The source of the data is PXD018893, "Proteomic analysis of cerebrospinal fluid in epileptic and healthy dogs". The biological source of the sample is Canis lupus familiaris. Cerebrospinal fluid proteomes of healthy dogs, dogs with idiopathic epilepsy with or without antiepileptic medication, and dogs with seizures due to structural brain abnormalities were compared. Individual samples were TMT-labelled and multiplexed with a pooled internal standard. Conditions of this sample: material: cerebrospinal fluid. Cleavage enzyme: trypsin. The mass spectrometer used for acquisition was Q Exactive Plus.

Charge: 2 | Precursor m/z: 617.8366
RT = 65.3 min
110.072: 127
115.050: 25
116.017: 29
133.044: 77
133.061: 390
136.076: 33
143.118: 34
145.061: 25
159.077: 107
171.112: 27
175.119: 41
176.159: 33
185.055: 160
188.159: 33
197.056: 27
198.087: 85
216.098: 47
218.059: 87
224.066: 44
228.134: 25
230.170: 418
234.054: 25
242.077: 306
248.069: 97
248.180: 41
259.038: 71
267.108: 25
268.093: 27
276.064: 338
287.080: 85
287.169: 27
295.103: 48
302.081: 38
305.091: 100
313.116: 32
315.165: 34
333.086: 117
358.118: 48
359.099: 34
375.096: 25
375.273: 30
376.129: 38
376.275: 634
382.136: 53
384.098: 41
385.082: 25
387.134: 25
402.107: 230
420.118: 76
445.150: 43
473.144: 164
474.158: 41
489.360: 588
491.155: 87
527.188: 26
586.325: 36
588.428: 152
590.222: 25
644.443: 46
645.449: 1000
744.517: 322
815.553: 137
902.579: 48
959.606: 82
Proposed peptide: DC[+57.0215]GSAVGVIK[+229.1629], probability 99%
PTMs: carbamidomethylation on C2 and a TMT 6/10/11-plex tag on K10
Mass error: -0.3 ppm
Matched intensity: 71%
Bonds covered: 8 of 9
Order not shown by the fragments: D1-C2
Annotation: imm(C(cam)) at 133.044; int(AV-CO) at 143.118; int(GS) at 145.061; int(SA) at 159.077; int(AV) at 171.112; int(GSA-H2O) at 198.087; int(GSA) at 216.098; int(C[+57.0215]G) at 218.059; int(AVG) at 228.134; whole tag at 230.170; a2 at 248.069; b2 at 276.064; a3 at 305.091; int(GSAV) at 315.165; b3 at 333.086; int(C[+57.0215]GSA) at 376.129; y1 at 376.275; b4-H2O at 402.107; b4 at 420.118; b5-H2O at 473.144; y2 at 489.360; b5 at 491.155; y3 at 588.428; b6 at 590.222; y4 at 645.449; y5 at 744.517; y6 at 815.553; y7 at 902.579; y8 at 959.606